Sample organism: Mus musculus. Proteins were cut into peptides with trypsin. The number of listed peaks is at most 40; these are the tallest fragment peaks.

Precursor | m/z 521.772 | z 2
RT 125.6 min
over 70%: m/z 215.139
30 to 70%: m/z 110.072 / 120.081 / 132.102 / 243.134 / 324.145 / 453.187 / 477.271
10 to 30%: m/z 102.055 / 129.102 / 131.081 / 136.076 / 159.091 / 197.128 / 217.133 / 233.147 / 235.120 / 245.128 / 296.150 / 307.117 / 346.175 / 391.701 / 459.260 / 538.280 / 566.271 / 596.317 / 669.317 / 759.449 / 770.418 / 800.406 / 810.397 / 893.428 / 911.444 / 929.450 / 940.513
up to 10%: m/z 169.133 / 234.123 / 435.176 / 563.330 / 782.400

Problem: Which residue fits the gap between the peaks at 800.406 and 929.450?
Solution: For a gap of 129.044, the match is glutamate (E), with residue mass 129.043.

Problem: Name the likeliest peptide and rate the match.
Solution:
* LEWHPFTL (0.98)

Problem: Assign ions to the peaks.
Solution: 102.055 -> E immonium | 110.072 -> H immonium | 120.081 -> F immonium | 132.102 -> y_1+ | 159.091 -> W immonium | 215.139 -> a_2+ | 217.133 -> int(PF-CO) | 233.147 -> y_2+ | 235.120 -> int(HP) | 243.134 -> b_2+ | 245.128 -> int(PF) | 296.150 -> int(WH-CO) | 324.145 -> int(WH) | 346.175 -> int(PFT) | 391.701 -> y_6-H2O++ | 435.176 -> int(EWH-H2O) | 453.187 -> int(EWH) | 459.260 -> y_4-H2O+ | 477.271 -> y_4+ | 538.280 -> a_4+ | 566.271 -> b_4+ | 596.317 -> y_5-H2O+ | 782.400 -> y_6-H2O+ | 800.406 -> y_6+ | 810.397 -> b_6+ | 893.428 -> b_7-H2O+ | 911.444 -> b_7+ | 929.450 -> y_7+

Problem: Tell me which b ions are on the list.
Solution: b2, b4, b6 and b7.

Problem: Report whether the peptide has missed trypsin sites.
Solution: No site was missed.